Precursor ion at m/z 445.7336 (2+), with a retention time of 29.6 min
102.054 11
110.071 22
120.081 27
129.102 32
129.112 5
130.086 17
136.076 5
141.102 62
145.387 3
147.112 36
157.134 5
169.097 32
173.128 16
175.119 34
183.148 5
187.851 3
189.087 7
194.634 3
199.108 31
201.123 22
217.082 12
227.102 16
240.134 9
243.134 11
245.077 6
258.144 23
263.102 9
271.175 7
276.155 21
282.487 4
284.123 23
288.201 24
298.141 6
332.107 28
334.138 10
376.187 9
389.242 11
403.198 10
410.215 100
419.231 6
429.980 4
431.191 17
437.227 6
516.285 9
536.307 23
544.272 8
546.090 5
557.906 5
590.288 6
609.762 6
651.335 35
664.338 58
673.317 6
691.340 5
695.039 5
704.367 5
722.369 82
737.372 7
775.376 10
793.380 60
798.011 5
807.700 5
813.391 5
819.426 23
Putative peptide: APADFLEK [0.99]
Elemental formula: C41H63N9O13
Calculated monoisotopic mass: 889.4545 Da
Share of listed intensity explained: 57%
Bond coverage: 7 of 7
Precursor neutral mass: 889.453 Da
Residues whose order the peaks leave open: none
Marked peaks: immonium E = 102.054, immonium F = 120.081, y1-H2O = 129.102, y1-NH3 = 130.086, a2 = 141.102, y1 = 147.112, b2 = 169.097, b3 = 240.134, int(LE) = 243.134, y2-H2O = 258.144, int(DF) = 263.102, y2 = 276.155, int(PAD) = 284.123, int(ADF) = 334.138, int(DFL) = 376.187, y3 = 389.242, y7++ = 410.215, int(PADF) = 431.191, precursor-NH3++ = 437.227, y4 = 536.307, y5 = 651.335, int(PADFLE) = 673.317, y6-H2O = 704.367, y6 = 722.369, y7 = 819.426

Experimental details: Sample conditions: run type: standard. Tandem mass spectra were obtained by HCD. Sample: chemically synthesised peptides.